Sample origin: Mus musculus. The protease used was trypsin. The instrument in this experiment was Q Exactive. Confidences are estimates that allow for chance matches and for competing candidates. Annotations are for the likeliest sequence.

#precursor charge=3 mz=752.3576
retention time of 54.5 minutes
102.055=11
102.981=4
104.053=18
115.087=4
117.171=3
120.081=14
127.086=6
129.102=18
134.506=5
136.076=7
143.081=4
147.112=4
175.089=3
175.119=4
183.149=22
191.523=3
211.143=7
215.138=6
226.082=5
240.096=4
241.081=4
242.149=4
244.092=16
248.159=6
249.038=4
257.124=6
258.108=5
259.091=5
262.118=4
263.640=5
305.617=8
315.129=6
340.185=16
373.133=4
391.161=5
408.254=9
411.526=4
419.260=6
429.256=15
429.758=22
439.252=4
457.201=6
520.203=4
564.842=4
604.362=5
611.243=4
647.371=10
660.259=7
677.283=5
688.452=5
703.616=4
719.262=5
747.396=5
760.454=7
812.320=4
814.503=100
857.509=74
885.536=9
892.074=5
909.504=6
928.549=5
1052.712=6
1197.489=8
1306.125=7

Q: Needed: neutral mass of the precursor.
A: It comes to 2254.051 Da, via (m/z − 1.00728) × 3.

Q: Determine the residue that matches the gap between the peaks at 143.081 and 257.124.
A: The difference is 114.043, which corresponds to asparagine (N), residue mass 114.043.

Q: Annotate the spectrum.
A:
147.112 y1 +K
248.159 y2 +T
419.260 y3 +K[Carbamyl]
647.371 y5 +EV
760.454 y6 +I
857.509 y7 +P
429.256 y7^2
928.549 y8 +A
143.081 b2 +AA
257.124 b3 +N
457.201 b5 +EA
677.283 b7 +GY
129.102 y1-18
240.096 b3-17
660.259 b7-17
115.087 a2
258.108 int. EAG
315.129 int. ANE
340.185 int. PIE
373.133 int. NEE
391.161 int. FNE
439.252 int. PIEV
520.203 int. FNEE
102.055 imm(E)
104.053 imm(M)
120.081 imm(F)
136.076 imm(Y)

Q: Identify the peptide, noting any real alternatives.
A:
#1 AANEAGYFNEEMAPIEVK[Carbamyl]TK	90%

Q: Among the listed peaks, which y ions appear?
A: y1, y2, y3, y5, y6, y7 and y8.

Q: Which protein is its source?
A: 3-ketoacyl-CoA thiolase, mitochondrial (Acaa2, Q8BWT1), residues 192 to 211.

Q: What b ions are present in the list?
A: b2, b3, b5 and b7.